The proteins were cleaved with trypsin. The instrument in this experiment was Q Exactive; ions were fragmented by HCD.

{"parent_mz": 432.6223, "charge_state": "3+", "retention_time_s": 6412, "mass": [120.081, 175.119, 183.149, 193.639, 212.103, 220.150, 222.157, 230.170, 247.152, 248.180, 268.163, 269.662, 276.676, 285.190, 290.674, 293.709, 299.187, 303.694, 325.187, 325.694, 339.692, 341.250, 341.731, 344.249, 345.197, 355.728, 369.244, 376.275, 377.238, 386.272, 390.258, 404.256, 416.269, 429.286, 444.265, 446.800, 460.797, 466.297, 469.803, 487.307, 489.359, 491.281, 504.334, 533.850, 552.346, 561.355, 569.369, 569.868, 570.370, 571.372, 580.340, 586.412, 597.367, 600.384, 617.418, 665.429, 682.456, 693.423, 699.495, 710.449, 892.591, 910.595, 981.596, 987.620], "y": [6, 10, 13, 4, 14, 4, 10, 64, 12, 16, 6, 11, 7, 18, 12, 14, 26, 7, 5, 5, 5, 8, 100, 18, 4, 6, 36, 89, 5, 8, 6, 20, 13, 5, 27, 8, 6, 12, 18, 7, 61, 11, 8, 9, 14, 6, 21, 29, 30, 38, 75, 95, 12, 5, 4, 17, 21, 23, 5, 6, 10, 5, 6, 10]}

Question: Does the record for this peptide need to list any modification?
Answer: The answer is yes: a TMT 6/10/11-plex tag on the N-terminus and a TMT 6/10/11-plex tag on K7.

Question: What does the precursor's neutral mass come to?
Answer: 1294.845 Da [(m/z − 1.00728) × 3].

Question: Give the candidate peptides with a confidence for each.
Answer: [+229.1629]-RPNLPLK[+229.1629]
Confidence in the match: firm
Alternative assignments: none close

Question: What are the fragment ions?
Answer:
586.412: y3
376.275: y1
580.340: b3-17
230.170: intact tag
489.359: y2
299.187: b3(2+)
693.423: b4-17
682.456: a4
569.369: a3
404.256: b5(2+)
212.103: internal PN
293.709: y3(2+)
290.674: b3-17(2+)
466.297: b2-17
597.367: b3
386.272: b1
460.797: b6(2+)
710.449: b4
355.728: b4(2+)
910.595: y6
325.187: internal PNL
699.495: y4
193.639: b1(2+)